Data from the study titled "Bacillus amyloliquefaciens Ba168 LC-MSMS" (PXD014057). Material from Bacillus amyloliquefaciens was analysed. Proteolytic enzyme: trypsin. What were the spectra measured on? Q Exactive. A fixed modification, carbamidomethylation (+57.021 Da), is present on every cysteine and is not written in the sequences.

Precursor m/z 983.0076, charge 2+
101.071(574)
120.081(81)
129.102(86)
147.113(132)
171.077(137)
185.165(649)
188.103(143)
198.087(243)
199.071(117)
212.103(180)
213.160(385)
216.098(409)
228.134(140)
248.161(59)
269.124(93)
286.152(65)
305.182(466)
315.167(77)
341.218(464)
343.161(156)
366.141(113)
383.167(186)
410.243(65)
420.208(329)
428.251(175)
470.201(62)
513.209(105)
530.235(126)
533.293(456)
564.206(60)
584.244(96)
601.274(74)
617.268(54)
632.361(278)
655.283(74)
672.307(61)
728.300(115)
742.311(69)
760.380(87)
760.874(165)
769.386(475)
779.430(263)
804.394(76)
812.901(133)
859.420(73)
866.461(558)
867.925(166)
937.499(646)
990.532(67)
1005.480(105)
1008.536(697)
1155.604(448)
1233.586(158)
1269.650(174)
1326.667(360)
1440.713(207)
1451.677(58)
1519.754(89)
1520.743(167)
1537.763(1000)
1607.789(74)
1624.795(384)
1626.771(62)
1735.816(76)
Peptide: LVQSPNGNFAASFVLDGTK
Confidence: 99%
Calculated mass: 1964.0003 Da; Explained intensity: 87%; Backbone bonds with an ion: 17 of 18; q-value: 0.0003; Observed mass: 1964.001 Da
Fragment assignments: 147.113 is y1, 248.161 is y2, 305.182 is y3, 420.208 is y4, 533.293 is y5, 632.361 is y6, 779.430 is y7, 866.461 is y8, 937.499 is y9, 1008.536 is y10, 1155.604 is y11, 1269.650 is y12, 1326.667 is y13, 1440.713 is y14, 1537.763 is y15, 769.386 is y15++, 1624.795 is y16, 812.901 is y16++, 213.160 is b2, 341.218 is b3, 428.251 is b4, 129.102 is y1-H2O, 990.532 is y10-H2O, 1519.754 is y15-H2O, 1520.743 is y15-NH3, 760.380 is y15-H2O++, 760.874 is y15-NH3++, 804.394 is y16-NH3++, 1735.816 is y17-NH3, 867.925 is y17-H2O++, 410.243 is b4-H2O, 185.165 is a2, 188.103 is internal QS-CO, 198.087 is internal QS-H2O, 212.103 is internal PN, 216.098 is internal QS, 228.134 is internal VQ, 269.124 is internal PNG, 315.167 is internal VQS, 383.167 is internal PNGN, 530.235 is internal PNGNF, 601.274 is internal PNGNFA, 101.071 is immonium Q, 120.081 is immonium F